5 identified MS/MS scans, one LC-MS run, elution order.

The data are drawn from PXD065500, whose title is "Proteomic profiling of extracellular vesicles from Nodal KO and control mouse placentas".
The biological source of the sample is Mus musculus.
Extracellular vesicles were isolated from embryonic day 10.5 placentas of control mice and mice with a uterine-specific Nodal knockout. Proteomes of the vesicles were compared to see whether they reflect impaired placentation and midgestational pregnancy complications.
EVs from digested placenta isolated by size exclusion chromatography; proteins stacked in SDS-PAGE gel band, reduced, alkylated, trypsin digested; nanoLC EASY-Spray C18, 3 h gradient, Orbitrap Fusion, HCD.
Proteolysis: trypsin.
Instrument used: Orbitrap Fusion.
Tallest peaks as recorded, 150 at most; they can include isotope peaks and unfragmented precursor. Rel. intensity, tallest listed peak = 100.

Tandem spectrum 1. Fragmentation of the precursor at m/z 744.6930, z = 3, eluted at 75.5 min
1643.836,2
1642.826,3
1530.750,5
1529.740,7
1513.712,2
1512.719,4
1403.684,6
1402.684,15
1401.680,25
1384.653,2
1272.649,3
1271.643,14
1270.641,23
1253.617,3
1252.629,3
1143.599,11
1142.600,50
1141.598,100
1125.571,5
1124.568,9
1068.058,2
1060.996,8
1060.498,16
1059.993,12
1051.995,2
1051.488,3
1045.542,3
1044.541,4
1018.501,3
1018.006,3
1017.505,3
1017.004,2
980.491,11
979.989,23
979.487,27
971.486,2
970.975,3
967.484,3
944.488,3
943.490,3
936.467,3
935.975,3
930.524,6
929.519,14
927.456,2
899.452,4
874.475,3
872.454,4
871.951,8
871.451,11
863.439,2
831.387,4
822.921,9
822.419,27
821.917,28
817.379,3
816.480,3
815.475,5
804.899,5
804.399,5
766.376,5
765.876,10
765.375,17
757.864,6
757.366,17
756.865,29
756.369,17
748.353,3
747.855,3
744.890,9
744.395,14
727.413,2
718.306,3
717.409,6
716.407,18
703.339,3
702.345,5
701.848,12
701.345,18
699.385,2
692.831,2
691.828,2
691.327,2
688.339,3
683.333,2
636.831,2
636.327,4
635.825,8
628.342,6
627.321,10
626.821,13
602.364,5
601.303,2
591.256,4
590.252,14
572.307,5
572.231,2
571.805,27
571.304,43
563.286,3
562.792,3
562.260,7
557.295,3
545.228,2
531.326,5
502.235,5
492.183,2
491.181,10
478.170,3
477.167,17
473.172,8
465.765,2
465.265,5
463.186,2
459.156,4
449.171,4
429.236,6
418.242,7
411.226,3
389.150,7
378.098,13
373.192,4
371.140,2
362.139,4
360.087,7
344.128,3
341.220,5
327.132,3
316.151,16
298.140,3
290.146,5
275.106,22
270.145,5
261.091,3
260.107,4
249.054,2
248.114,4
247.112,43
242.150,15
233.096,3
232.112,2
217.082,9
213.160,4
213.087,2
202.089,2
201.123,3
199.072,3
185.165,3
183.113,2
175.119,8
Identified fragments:
175.12	y1 +R
290.15	y2 +D
418.24	y3 +K
531.33	y4 +L
602.36	y5 +A
716.41	y6 +N
815.48	y7 +V
929.52	y8 +N
465.27	y8++
1044.54	y9 +D
1141.60	y10 +P
571.30	y10++
1270.64	y11 +E
635.83	y11++
1401.68	y12 +M
701.35	y12++
1529.74	y13 +Q
765.38	y13++
1642.83	y14 +L
821.92	y14++
871.45	y15++ +V
935.98	y16++ +E
979.49	y17++ +S
1059.99	y18++ +C[+58.0055]
275.11	b2 +IC[+58.0055]
362.14	b3 +S
491.18	b4 +E
590.25	b5 +V
703.34	b6 +L
831.39	b7 +Q
699.39	y6-NH3
1124.57	y10-NH3
562.79	y10-NH3++
1252.63	y11-H2O
626.82	y11-H2O++
1384.65	y12-NH3
1512.72	y13-NH3
756.37	y13-H2O++
756.87	y13-NH3++
927.46	y16-NH3++
970.98	y17-NH3++
1051.49	y18-NH3++
344.13	b3-H2O
473.17	b4-H2O
247.11	a2
463.19	a4
562.26	a5
185.17	internal VL-CO
199.07	internal SE-H2O
213.09	internal PD
213.16	internal VL
217.08	internal SE
232.11	internal QM-CO
233.10	internal ME-CO
242.15	internal LQ
249.05	internal C[+58.0055]S
260.11	internal QM
261.09	internal ME
298.14	internal SEV-H2O
316.15	internal SEV
327.13	internal PDN
341.22	internal VLQ
360.09	internal C[+58.0055]SE-H2O
371.14	internal QME-H2O
373.19	internal LQM
378.10	internal C[+58.0055]SE
389.15	internal QME
429.24	internal SEVL
477.17	internal C[+58.0055]SEV
502.24	internal LQME
248.11	a2 isotope
465.77	y8++ isotope
478.17	internal C[+58.0055]SEV isotope
492.18	b4 isotope
563.29	y10-NH3++ isotope
571.81	y10++ isotope
572.31	y10++ 2nd isotope
591.26	b5 isotope
627.32	y11-H2O++ isotope
636.33	y11++ isotope
636.83	y11++ 2nd isotope
701.85	y12++ isotope
702.35	y12++ 2nd isotope
717.41	y6 isotope
757.37	y13-NH3++ isotope
757.86	y13-NH3++ 2nd isotope
765.88	y13++ isotope
766.38	y13++ 2nd isotope
816.48	y7 isotope
822.42	y14++ isotope
822.92	y14++ 2nd isotope
871.95	y15++ isotope
872.45	y15++ 2nd isotope
930.52	y8 isotope
936.47	y16++ isotope
971.49	y17-NH3++ isotope
979.99	y17++ isotope
980.49	y17++ 2nd isotope
1045.54	y9 isotope
1052.00	y18-NH3++ isotope
1060.50	y18++ isotope
1061.00	y18++ 2nd isotope
1125.57	y10-NH3 isotope
1142.60	y10 isotope
1143.60	y10 2nd isotope
1253.62	y11-H2O isotope
1271.64	y11 isotope
1272.65	y11 2nd isotope
1402.68	y12 isotope
1403.68	y12 2nd isotope
1513.71	y13-NH3 isotope
1530.75	y13 isotope
1643.84	y14 isotope
Sequence: IC[+58.0055]SEVLQMEPDNVNALKDR
Estimated confidence: good, 90%
Could also be: nothing close

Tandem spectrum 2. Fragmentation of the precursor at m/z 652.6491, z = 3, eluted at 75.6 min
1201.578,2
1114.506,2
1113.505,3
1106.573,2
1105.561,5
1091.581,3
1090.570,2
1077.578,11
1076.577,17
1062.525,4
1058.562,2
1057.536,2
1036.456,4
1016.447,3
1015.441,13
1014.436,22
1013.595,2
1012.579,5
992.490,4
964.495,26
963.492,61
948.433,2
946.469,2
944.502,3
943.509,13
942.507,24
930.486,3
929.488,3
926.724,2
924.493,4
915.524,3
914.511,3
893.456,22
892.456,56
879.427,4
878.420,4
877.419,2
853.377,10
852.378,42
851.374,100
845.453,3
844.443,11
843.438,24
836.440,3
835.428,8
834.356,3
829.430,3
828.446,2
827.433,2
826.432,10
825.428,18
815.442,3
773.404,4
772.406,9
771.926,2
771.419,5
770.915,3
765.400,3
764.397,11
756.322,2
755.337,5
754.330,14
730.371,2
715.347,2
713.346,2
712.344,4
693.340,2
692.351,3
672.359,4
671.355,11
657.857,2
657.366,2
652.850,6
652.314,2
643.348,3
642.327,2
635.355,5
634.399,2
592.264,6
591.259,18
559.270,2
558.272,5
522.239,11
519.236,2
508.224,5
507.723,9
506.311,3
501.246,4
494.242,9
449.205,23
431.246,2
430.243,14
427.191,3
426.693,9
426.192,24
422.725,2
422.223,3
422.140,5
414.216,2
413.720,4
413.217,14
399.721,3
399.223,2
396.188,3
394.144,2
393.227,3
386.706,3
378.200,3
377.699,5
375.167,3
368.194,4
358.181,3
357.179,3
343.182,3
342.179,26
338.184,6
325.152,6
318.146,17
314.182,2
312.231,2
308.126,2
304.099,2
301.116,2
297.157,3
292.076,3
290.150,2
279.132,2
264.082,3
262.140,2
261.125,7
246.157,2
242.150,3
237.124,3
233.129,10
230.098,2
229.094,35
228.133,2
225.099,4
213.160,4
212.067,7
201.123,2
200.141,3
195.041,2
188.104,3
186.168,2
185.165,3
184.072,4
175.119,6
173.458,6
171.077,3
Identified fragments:
175.12	y1 +R
430.24	y4 +PTG
591.26	y5 +C[+58.0055]
754.33	y6 +Y
851.37	y7 +P
426.19	y7++
1014.44	y8 +Y
507.72	y8++
1113.51	y9 +V
225.10	b2 +SH
338.18	b3 +L
501.25	b4 +Y
558.27	b5 +G
671.36	b6 +I
772.41	b7 +T
386.71	b7++
843.44	b8 +A
422.22	b8++
942.51	b9 +V
1105.56	b10 +Y
413.22	y4-NH3
834.36	y7-NH3
377.70	b7-H2O++
825.43	b8-H2O
924.49	b9-H2O
815.44	a8
914.51	a9
1077.58	a10
233.13	internal YP-CO
261.13	internal YP
414.22	internal HLY
422.14	internal PYC[+58.0055]
378.20	b7-H2O++ isotope
422.73	b8++ isotope
426.69	y7++ isotope
427.19	y7++ 2nd isotope
431.25	y4 isotope
508.22	y8++ isotope
559.27	b5 isotope
592.26	y5 isotope
672.36	b6 isotope
755.34	y6 isotope
773.40	b7 isotope
826.43	b8-H2O isotope
827.43	b8-H2O 2nd isotope
828.45	b8-H2O 3rd isotope
844.44	b8 isotope
845.45	b8 2nd isotope
852.38	y7 isotope
853.38	y7 2nd isotope
915.52	a9 isotope
943.51	b9 isotope
944.50	b9 2nd isotope
1015.44	y8 isotope
1016.45	y8 2nd isotope
1106.57	b10 isotope
1114.51	y9 isotope
Sequence: SHLYGITAVYPYC[+58.0055]PTGR
Estimated confidence: good, 90%
Could also be: nothing close
Looks chimeric with: NNLAGAEELFAR/2 at m/z 652.83, with b2 229.09, y2 246.16, b3 342.18, y3 393.23, y4 506.31, y5 635.36, y6 764.40, y7 835.43, y8 892.46, y9 963.49, y10 1076.58

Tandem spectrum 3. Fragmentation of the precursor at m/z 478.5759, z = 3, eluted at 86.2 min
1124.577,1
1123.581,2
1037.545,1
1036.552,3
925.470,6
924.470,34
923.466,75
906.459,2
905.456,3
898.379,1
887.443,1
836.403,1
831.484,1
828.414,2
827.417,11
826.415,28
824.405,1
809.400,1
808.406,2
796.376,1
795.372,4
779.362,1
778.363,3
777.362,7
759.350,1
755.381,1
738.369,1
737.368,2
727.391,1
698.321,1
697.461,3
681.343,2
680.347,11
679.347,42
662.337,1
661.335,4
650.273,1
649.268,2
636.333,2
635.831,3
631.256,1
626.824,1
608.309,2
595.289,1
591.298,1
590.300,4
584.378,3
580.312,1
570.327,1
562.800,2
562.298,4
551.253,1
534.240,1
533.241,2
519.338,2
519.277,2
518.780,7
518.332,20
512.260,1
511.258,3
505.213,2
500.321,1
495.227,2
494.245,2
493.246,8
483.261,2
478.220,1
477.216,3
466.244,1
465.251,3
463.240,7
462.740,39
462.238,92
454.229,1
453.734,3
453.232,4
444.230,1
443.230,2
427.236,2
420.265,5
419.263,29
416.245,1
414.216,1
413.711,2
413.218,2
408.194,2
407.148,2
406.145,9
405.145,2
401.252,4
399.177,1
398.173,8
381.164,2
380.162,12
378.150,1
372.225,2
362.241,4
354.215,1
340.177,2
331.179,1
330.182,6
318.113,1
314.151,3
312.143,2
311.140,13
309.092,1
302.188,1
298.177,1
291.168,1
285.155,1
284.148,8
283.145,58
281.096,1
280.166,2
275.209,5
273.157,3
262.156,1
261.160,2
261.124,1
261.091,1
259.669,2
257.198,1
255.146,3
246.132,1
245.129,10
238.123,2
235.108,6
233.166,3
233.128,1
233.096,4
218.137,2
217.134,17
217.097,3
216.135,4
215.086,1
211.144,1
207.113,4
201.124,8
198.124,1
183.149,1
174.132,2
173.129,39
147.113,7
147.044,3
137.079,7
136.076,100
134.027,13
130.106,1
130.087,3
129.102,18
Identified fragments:
147.11	y1 +K
275.21	y2 +K
362.24	y3 +S
419.26	y4 +G
518.33	y5 +V
259.67	y5++
679.35	y6 +C[+58.0055]
340.18	y6++
826.42	y7 +F
413.71	y7++
923.47	y8 +P
462.24	y8++
1036.55	y9 +L
518.78	y9++
1123.58	y10 +S
562.30	y10++
635.83	y11++ +F
311.14	b2 +YF
398.17	b3 +S
511.26	b4 +L
608.31	b5 +P
755.38	b6 +F
129.10	y1-H2O
130.09	y1-NH3
257.20	y2-H2O
401.25	y4-H2O
500.32	y5-H2O
661.34	y6-H2O
808.41	y7-H2O
905.46	y8-H2O
453.23	y8-H2O++
626.82	y11-H2O++
380.16	b3-H2O
493.25	b4-H2O
590.30	b5-H2O
737.37	b6-H2O
898.38	b7-H2O
283.15	a2
483.26	a4
580.31	a5
727.39	a6
173.13	internal SL-CO
183.15	internal LP-CO
198.12	internal SK-H2O
201.12	internal SL
207.11	internal FS-CO
211.14	internal LP
216.14	internal SK
217.10	internal FS-H2O
217.13	internal PF-CO
233.10	internal C[+58.0055]V-CO
235.11	internal FS
245.13	internal PF
255.15	internal GSK-H2O
261.09	internal C[+58.0055]V
273.16	internal GSK
280.17	internal SLP-H2O
281.10	internal FC[+58.0055]-CO
298.18	internal SLP
309.09	internal FC[+58.0055]
318.11	internal C[+58.0055]VG
372.23	internal VGSK
405.15	internal C[+58.0055]VGS
406.15	internal PFC[+58.0055]
505.21	internal PFC[+58.0055]V
649.27	internal PFC[+58.0055]VGS
136.08	imm Y
130.11	y1-H2O isotope
137.08	imm Y isotope
174.13	internal SL-CO isotope
218.14	internal PF-CO isotope
246.13	internal PF isotope
284.15	a2 isotope
285.16	a2 2nd isotope
312.14	b2 isotope
381.16	b3-H2O isotope
399.18	b3 isotope
407.15	internal PFC[+58.0055] isotope
414.22	y7++ isotope
420.27	y4 isotope
453.73	y8-H2O++ isotope
454.23	y8-H2O++ 2nd isotope
462.74	y8++ isotope
463.24	y8++ 2nd isotope
494.25	b4-H2O isotope
512.26	b4 isotope
519.28	y9++ isotope
519.34	y5 isotope
562.80	y10++ isotope
591.30	b5-H2O isotope
636.33	y11++ isotope
650.27	internal PFC[+58.0055]VGS isotope
662.34	y6-H2O isotope
680.35	y6 isotope
681.34	y6 2nd isotope
738.37	b6-H2O isotope
809.40	y7-H2O isotope
827.42	y7 isotope
828.41	y7 2nd isotope
906.46	y8-H2O isotope
924.47	y8 isotope
925.47	y8 2nd isotope
1037.55	y9 isotope
1124.58	y10 isotope
Sequence: YFSLPFC[+58.0055]VGSKK
Estimated confidence: good, 90%
Could also be: nothing close

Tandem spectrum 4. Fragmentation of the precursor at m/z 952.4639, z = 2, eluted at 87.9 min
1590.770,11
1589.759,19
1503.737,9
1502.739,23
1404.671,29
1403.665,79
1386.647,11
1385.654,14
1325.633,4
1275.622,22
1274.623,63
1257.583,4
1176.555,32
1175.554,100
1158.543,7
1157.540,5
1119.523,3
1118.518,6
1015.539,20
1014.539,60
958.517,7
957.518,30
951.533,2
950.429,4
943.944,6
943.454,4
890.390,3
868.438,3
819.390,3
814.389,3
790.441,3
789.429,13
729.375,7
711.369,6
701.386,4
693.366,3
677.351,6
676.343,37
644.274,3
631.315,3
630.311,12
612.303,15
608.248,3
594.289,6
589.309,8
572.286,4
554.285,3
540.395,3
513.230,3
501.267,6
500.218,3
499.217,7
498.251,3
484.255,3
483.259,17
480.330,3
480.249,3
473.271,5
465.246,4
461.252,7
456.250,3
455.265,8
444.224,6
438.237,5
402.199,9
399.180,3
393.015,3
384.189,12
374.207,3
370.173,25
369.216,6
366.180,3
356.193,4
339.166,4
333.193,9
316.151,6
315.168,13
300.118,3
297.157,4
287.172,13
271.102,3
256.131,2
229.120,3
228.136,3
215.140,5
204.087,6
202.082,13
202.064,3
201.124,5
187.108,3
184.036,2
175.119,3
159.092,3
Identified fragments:
333.19	y2 +WK
461.25	y3 +Q
589.31	y4 +Q
676.34	y5 +S
789.43	y6 +L
957.52	y8 +PA
1014.54	y9 +G
1175.55	y10 +C[+58.0055]
1274.62	y11 +V
1403.67	y12 +E
1502.74	y13 +V
1589.76	y14 +S
202.08	b3 +SGG
315.17	b4 +L
402.20	b5 +S
501.27	b6 +V
630.31	b7 +E
729.38	b8 +V
890.39	b9 +C[+58.0055]
444.22	y3-NH3
572.29	y4-NH3
1157.54	y10-H2O
1385.65	y12-H2O
297.16	b4-H2O
384.19	b5-H2O
483.26	b6-H2O
612.30	b7-H2O
711.37	b8-H2O
287.17	a4
374.21	a5
473.27	a6
701.39	a8
943.45	p-H2O++
187.11	internal SV
201.12	internal LS
228.14	internal GGL
229.12	internal VE
316.15	internal SVE
369.22	internal PALS
159.09	imm W
484.26	b6-H2O isotope
631.32	b7 isotope
677.35	y5 isotope
790.44	y6 isotope
943.94	p-H2O++ isotope
958.52	y8 isotope
1015.54	y9 isotope
1158.54	y10-H2O isotope
1176.56	y10 isotope
1275.62	y11 isotope
1386.65	y12-H2O isotope
1404.67	y12 isotope
1503.74	y13 isotope
1590.77	y14 isotope
Sequence: SGGLSVEVC[+58.0055]GPALSQQWK
Estimated confidence: good, 90%
Could also be: nothing close

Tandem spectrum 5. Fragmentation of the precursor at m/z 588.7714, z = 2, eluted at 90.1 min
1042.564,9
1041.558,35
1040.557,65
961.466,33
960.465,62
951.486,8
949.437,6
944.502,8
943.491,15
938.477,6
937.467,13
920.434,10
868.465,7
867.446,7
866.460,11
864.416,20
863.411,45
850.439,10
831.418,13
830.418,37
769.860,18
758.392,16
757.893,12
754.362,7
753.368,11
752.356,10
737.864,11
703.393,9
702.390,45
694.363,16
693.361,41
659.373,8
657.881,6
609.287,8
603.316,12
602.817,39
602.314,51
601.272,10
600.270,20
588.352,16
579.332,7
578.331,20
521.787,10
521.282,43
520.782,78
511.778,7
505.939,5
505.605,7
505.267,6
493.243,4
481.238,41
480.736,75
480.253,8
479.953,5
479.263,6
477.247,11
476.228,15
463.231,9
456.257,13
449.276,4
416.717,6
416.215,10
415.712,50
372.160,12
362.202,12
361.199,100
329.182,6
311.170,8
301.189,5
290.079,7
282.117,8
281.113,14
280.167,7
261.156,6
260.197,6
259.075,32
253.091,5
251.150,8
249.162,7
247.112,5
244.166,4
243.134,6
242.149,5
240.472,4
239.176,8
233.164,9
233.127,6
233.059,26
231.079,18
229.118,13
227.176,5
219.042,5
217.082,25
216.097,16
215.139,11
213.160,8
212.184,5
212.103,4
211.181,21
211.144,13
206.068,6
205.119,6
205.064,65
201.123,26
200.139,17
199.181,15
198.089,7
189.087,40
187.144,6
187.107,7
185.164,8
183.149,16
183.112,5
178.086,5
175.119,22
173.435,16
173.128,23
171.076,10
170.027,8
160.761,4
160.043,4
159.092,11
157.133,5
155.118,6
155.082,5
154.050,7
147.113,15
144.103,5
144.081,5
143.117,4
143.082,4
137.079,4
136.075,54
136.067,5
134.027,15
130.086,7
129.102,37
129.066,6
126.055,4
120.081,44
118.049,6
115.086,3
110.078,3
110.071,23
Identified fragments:
175.12	y1 +R
361.20	y2 +W
476.23	y3 +D
702.39	y5 +LL
863.41	y6 +C[+58.0055]
960.47	y7 +P
480.74	y7++
217.08	b2 +SE
189.09	a2
372.16	internal PC[+58.0055]L
600.27	internal PC[+58.0055]LLD
159.09	imm W
362.20	y2 isotope
481.24	y7++ isotope
601.27	internal PC[+58.0055]LLD isotope
703.39	y5 isotope
864.42	y6 isotope
961.47	y7 isotope
Sequence: SEPC[+58.0055]LLDWR
Estimated confidence: good, 90%
Could also be: nothing close